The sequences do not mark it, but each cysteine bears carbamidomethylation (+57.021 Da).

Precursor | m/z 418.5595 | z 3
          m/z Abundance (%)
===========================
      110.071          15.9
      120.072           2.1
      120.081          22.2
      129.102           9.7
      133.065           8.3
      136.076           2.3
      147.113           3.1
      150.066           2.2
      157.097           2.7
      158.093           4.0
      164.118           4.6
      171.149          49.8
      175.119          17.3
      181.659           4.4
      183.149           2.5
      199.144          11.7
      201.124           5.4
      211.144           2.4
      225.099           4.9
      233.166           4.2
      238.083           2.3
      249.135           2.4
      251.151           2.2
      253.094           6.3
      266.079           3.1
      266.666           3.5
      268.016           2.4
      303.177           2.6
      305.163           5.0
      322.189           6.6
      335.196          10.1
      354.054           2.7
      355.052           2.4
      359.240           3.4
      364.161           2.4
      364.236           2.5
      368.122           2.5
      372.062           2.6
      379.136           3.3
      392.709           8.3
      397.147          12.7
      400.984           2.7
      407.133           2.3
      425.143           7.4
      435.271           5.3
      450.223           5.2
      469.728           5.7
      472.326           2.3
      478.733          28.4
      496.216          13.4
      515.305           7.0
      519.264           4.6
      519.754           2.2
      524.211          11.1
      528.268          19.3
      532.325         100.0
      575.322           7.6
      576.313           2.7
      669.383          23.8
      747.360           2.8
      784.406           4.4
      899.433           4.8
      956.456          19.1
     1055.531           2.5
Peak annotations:
- 175.12: y1 +R
- 322.19: y2 +F
- 435.27: y3 +L
- 532.33: y4 +P
- 266.67: y4^2
- 669.38: y5 +H
- 335.20: y5^2
- 784.41: y6 +D
- 392.71: y6^2
- 899.43: y7 +D
- 450.22: y7^2
- 956.46: y8 +G
- 478.73: y8^2
- 1055.53: y9 +V
- 528.27: y9^2
- 199.14: b2 +VV
- 158.09: y1-NH3
- 305.16: y2-NH3
- 469.73: y8-H2O^2
- 519.26: y9-H2O^2
- 519.75: y9-NH3^2
- 171.15: a2
- 129.10: internal VG-CO
- 157.10: internal VG
- 183.15: internal PL-CO
- 211.14: internal PL
- 225.10: internal DH-CO
- 253.09: internal DH
- 368.12: internal DDH
- 425.14: internal GDDH
- 110.07: immonium H
- 120.08: immonium F
Putative peptide: VVVGDDHPLFR [99%]
Chemical formula: C57H88N16O16; Precursor mass error: +0.2 ppm; Matched intensity: 76%; Bond coverage: 9 of 10; Protein's organism: Mycobacterium tuberculosis

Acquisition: The sample was taken from Mycobacterium tuberculosis H37Rv. The peptides result from digestion with trypsin. The data come from Orbitrap Eclipse.